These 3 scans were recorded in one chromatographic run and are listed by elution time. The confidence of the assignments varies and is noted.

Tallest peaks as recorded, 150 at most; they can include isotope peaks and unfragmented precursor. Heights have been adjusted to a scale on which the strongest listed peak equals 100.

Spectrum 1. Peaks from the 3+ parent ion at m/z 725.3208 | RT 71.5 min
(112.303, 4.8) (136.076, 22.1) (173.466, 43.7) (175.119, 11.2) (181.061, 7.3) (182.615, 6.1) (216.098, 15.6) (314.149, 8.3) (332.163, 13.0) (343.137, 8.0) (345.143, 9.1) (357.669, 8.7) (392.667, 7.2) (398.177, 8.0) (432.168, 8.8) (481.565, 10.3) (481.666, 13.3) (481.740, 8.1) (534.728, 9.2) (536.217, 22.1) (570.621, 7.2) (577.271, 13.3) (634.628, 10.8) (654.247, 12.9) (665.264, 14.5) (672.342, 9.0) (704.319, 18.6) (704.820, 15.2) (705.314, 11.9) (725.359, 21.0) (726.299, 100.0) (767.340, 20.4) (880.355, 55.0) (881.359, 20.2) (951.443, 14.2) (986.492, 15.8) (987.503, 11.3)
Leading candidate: SQEDGHIPPGYISQEAC[+58.0055]ER
How sure: 0.90
Alternative assignments: none in contention
Precursor neutral mass: 2172.941 Da | Stretches of unproven order: S1-Q2, D4-H6, P8-I12, S13-Q14, A16-E18
Peak identities:
- 175.119: y1
- 536.217: y4
- 665.264: y5
- 880.355: y7
- 704.319: y12++
- 216.098: b2
- 345.143: b3
- 654.247: b6
- 767.340: b7
- 432.168: y7-NH3++
- 136.076: immonium Y
- 704.820: y12++ isotope
- 881.359: y7 isotope

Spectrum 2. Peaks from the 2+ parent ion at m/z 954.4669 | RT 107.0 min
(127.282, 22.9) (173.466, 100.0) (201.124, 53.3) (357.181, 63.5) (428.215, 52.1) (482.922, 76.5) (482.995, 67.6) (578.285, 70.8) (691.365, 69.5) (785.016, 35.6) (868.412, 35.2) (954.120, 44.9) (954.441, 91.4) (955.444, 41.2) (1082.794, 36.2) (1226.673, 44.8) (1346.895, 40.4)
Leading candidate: DIQAVM[+15.9949]EETAILSTENK
How sure: 0.90
Alternative assignments: none in contention
Precursor neutral mass: 1906.919 Da | Stretches of unproven order: D1-Q3, V5-I11, S13-K17
Peak identities:
- 578.285: y5
- 691.365: y6
- 357.181: b3
- 428.215: b4
- 201.124: a2

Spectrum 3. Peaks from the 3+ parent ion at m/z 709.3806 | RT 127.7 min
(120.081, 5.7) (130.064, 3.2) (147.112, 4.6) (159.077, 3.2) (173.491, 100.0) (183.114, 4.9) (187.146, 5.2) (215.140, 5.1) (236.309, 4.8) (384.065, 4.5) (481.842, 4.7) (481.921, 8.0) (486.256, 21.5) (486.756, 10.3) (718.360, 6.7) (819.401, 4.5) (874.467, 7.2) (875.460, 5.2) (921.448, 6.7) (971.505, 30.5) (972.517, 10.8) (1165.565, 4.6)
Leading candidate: TLSLSGNQLGALPPQLC[+58.0055]SLR
How sure: 0.60
Alternative assignments: none of these (confidence 0.40)
Precursor neutral mass: 2125.120 Da
Peak identities:
- 486.256: y8++
- 215.140: b2
- 971.505: b10
- 187.146: a2
- 486.756: y8++ isotope
- 972.517: b10 isotope

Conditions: Sampled organism(s): Homo sapiens. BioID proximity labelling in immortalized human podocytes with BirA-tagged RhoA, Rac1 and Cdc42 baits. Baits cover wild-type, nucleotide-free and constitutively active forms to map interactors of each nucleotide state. Experimental condition: material: immortalized podocytes, streptavidin pulldown; treatment: BioID bait Rac1; genotype: wild type. Protein digestion was performed with trypsin. The spectra were recorded on Orbitrap Fusion.